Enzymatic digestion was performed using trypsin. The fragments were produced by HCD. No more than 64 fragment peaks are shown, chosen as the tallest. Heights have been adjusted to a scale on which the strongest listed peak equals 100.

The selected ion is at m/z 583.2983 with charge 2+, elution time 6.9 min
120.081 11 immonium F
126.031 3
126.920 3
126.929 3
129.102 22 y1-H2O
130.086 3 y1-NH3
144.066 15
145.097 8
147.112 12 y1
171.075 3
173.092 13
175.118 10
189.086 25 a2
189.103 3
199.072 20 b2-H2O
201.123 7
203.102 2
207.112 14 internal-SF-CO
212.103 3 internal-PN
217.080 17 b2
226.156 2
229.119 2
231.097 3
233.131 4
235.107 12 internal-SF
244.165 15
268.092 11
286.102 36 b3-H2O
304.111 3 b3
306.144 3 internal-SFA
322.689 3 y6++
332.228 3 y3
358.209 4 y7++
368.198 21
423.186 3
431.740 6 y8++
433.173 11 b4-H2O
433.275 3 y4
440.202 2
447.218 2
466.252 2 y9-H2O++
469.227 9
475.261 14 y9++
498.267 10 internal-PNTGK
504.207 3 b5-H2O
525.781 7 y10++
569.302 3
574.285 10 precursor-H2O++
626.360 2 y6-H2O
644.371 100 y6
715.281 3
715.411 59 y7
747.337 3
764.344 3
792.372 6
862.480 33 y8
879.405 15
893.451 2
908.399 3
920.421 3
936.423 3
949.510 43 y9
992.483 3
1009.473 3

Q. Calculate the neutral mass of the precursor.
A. Result 1164.582 Da; calc: (m/z − 1.00728) × 2.

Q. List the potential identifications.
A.
- DTSFAPNTGKK (near certain)

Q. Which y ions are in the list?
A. y1, y3, y4, y6, y7, y8, y9 and y10.

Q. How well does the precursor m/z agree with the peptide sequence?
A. We calculate m/z 583.2960, so the error is +3.9 ppm.

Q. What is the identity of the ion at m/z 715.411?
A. The peak at m/z 715.411 comes from y7, that is, the last 7 residues (APNTGKK), charge 1+.

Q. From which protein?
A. Voltage-dependent anion-selective channel protein 2 (VDAC2, A0A2B4RHR9), residues 117 to 127.